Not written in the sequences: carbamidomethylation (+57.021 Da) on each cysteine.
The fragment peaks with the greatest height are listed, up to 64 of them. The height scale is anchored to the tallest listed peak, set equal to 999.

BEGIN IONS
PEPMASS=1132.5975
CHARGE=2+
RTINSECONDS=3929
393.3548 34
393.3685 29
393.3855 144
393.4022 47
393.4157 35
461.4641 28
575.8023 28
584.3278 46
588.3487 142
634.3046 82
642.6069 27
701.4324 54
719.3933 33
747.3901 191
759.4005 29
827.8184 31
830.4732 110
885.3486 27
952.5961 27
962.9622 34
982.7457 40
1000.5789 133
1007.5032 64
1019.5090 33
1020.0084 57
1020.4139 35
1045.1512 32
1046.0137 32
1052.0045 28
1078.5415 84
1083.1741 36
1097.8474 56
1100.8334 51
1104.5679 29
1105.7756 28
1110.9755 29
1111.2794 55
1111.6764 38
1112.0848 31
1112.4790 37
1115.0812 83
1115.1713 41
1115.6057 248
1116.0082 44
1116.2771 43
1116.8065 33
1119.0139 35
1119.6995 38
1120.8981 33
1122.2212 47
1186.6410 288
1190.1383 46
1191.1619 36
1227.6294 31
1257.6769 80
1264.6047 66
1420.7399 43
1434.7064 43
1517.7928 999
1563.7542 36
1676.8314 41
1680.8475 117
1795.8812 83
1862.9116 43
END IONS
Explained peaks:
ion	m/z
y14	1517.7928
y11	1186.6410
y10	1115.6057
b6	747.3901
y5	588.3487
y9	1000.5789
y15	1680.8475
y7	830.4732
b9	1078.5415
y16	1795.8812
y12	1257.6769
b11	1264.6047
b8	1007.5032
y18^2+i	1020.0084
y6	701.4324
b5	584.3278
y13	1420.7399
b13	1434.7064
b16	1862.9116
b15	1676.8314
b14	1563.7542
y17^2	962.9622
y18^2	1019.5090
a6	719.3933
y14^2	759.4005
Leading candidate: LLIEDYPYAADGLEIWAAIK (prob. 0.99)
Monoisotopic mass: 2263.1776 Da
Precursor error: +1.2 ppm
Intensity explained: 66%
Bond coverage: 14 of 19
Measured neutral mass: 2263.180 Da
Order taken from the database: G12-L13, A17-K20

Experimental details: Enzyme: trypsin. Spectra were recorded on LTQ Orbitrap using CID fragmentation.